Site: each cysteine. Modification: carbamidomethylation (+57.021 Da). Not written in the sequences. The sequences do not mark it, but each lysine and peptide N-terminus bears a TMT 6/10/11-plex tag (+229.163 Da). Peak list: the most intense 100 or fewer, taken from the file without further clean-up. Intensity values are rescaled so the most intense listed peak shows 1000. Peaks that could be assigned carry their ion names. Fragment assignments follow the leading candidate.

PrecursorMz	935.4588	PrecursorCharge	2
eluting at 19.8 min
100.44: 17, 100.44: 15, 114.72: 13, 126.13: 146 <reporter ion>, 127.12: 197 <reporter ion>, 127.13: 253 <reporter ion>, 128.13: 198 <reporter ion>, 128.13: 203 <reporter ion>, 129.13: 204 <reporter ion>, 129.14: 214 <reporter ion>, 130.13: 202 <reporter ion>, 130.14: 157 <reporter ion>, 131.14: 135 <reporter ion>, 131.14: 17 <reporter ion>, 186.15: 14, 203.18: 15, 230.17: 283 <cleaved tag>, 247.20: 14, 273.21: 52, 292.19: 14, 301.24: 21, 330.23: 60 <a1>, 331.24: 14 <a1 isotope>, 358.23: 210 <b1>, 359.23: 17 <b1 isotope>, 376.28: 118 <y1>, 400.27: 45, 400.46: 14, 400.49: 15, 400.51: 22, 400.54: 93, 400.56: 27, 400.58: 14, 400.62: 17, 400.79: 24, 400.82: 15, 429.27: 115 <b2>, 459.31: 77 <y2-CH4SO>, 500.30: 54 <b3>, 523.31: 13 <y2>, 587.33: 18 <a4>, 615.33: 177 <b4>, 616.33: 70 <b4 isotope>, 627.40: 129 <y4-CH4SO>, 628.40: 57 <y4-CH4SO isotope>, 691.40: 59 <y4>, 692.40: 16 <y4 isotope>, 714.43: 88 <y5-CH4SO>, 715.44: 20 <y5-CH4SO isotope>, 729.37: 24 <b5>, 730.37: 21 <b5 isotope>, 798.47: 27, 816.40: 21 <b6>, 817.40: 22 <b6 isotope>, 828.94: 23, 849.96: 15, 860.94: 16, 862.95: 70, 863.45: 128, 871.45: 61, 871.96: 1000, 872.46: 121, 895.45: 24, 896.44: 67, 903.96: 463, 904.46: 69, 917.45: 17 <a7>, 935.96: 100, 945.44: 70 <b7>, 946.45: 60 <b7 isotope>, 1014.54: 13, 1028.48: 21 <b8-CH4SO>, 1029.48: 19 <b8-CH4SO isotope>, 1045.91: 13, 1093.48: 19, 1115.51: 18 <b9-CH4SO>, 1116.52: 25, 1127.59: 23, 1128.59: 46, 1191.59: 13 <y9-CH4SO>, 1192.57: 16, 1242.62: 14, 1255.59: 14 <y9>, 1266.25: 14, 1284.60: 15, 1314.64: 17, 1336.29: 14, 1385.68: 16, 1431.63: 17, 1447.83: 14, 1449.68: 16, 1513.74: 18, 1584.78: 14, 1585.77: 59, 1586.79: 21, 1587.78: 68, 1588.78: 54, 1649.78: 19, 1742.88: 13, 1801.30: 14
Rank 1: QAADNSEM[Oxidation]SPAM[Oxidation]K (0.99)
Modified residues: oxidation on M8 and oxidation on M12; Chemical formula: C70[13C]8H130N18[15N]2O28S2; Monoisotopic mass: 1868.9014 Da; Matched intensity: 54%; Backbone bonds with an ion: 10 of 12; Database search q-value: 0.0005; Protein: Transcriptional regulator ATRX (Atrx, A0A8I6GFB1); Protein positions: 375-387; Protein's organism: Rattus norvegicus; Measured neutral mass: 1868.903 Da

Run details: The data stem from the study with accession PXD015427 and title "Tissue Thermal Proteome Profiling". The material is from Rattus norvegicus. Cleaved with trypsin. Which instrument and fragmentation? Q Exactive and HCD.